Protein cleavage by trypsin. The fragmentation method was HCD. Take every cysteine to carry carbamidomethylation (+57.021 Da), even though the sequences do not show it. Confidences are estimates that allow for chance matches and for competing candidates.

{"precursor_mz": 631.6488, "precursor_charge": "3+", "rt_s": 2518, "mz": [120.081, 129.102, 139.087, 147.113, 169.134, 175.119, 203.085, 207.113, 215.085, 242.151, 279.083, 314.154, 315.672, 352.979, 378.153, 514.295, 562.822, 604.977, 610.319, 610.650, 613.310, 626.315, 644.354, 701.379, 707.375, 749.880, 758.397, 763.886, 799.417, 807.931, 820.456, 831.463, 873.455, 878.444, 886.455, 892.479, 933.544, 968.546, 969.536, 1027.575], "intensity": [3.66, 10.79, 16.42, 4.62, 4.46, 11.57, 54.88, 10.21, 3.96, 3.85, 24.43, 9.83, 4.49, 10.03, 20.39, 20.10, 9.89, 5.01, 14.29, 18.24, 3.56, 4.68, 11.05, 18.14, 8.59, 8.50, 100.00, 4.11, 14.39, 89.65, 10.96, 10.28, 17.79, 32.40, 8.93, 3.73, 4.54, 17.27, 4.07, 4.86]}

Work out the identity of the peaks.
y1+ +R 175.119
y5++ 315.672
y6+ +Q 758.397
y8+ +PL 968.546
y9++ +R 562.822
y10++ +Y 644.354
y11++ +N 701.379
y13++ +VN 807.931
y14++ +M 873.455
b2+ +M[Oxidation]M 279.083
b3+ +V 378.153
y5-NH3+ 613.310
y12-NH3++ 749.880
y13-NH3++ 799.417
b2-CH4SO+ 215.085
b3-CH4SO+ 314.154
parent-CH4SO+++ 610.319
int(LQ) 242.151
parent-CH4SO+++ isotope 610.650

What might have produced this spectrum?
M[Oxidation]MVNNYRPLQPLMNR (confidence 90%) / MM[Oxidation]VNNYRPLQPLMNR (confidence 10%)
The fragments leave the site open.

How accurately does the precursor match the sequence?
Error +1.4 ppm vs. calculated m/z 631.6479.